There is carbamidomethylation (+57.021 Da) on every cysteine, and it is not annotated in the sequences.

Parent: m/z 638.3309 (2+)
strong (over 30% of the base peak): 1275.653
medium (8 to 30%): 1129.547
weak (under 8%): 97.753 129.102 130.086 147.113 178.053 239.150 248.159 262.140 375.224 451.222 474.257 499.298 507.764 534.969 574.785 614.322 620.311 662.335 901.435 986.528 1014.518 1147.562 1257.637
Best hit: VRKDDGTELDK (prob. 0.99)
Modified residues: none | Calculated mass: 1274.6466 Da | Error: +0.5 ppm | Matched intensity: 89% | Backbone bonds with an ion: 5 of 10 | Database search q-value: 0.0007 | Precursor neutral mass: 1274.647 Da
Fragment matches: y1-H2O (129.10), y1-NH3 (130.09), y1 (147.11), b2-NH3 (239.15), y2 (262.14), y3 (375.22), b8^2 (451.22), b4 (499.30), b9^2 (507.76), b5 (614.32), y6 (662.34), b8 (901.44), a9 (986.53), b9 (1014.52), b10 (1129.55), precursor (1275.65)

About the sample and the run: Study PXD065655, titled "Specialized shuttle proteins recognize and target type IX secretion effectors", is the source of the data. organism=Flavobacterium johnsoniae. Conditions of this sample: strain: CJ1827 (streptomycin-resistant derivative of ATCC 17061); material: cell lysate; medium: Casitone Yeast Extract (CYE); extract: anti-GFP co-immunoprecipitation after DSSO cross-linking. Cleavage enzyme: trypsin. Recorded on Q Exactive Plus. Fragment m/z values are singly charged equivalents where a charge could be assigned, and as recorded otherwise.